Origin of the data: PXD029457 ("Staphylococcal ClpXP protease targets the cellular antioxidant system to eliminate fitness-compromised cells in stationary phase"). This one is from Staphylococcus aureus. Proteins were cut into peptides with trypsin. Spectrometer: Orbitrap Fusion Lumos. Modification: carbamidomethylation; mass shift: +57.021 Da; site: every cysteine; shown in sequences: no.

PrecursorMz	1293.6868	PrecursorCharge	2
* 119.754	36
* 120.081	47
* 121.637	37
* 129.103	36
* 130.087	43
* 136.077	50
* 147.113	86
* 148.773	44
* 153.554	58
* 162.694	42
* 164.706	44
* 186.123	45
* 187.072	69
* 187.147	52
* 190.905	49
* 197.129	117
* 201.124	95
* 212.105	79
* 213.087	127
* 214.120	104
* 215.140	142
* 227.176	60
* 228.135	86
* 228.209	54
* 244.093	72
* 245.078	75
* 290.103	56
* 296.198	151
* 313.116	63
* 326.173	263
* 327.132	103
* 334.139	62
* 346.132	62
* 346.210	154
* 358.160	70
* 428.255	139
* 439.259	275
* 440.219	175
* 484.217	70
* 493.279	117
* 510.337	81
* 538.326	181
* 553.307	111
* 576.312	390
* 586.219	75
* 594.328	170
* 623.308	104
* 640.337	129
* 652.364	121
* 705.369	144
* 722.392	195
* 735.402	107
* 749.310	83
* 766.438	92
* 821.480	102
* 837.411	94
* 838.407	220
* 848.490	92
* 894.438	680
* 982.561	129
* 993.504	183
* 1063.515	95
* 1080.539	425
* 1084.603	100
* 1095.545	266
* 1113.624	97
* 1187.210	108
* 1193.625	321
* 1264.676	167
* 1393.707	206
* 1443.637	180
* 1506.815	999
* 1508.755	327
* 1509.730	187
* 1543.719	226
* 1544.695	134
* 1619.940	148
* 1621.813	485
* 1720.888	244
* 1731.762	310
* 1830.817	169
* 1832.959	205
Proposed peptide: ITVNPDILVIDEALSVGDQTFAQK
Probability: 99%
Next best: none found
PTMs: none | Elemental formula: C115H188N28O39 | Theoretical neutral mass: 2585.3588 Da | Mass error: +0.1 ppm | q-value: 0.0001 | Observed mass: 2585.359 Da
Explained peaks: 147.113 y(1) | 346.210 y(3) | 493.279 y(4) | 594.328 y(5) | 722.392 y(6) | 837.411 y(7) | 894.438 y(8) | 993.504 y(9) | 1080.539 y(10) | 1193.625 y(11) | 1264.676 y(12) | 1393.707 y(13) | 1508.755 y(14) | 1621.813 y(15) | 1720.888 y(16) | 215.140 b(2) | 428.255 b(4) | 640.337 b(6) | 129.103 y(1)-H2O | 130.087 y(1)-NH3 | 576.312 y(5)-H2O | 705.369 y(6)-NH3 | 1063.515 y(10)-NH3 | 197.129 b(2)-H2O | 296.198 b(3)-H2O | 623.308 b(6)-NH3 | 735.402 b(7)-H2O | 848.490 b(8)-H2O | 187.147 a(2) | 186.123 VN-CO internal | 201.124 TV internal | 212.105 NP internal | 213.087 PD internal | 214.120 VN internal | 227.176 IL internal | 244.093 DQ internal | 245.078 DE internal | 326.173 PDI internal | 327.132 NPD internal | 358.160 IDE internal | 439.259 PDIL internal | 440.219 NPDI internal | 538.326 PDILV internal | 120.081 Imm-F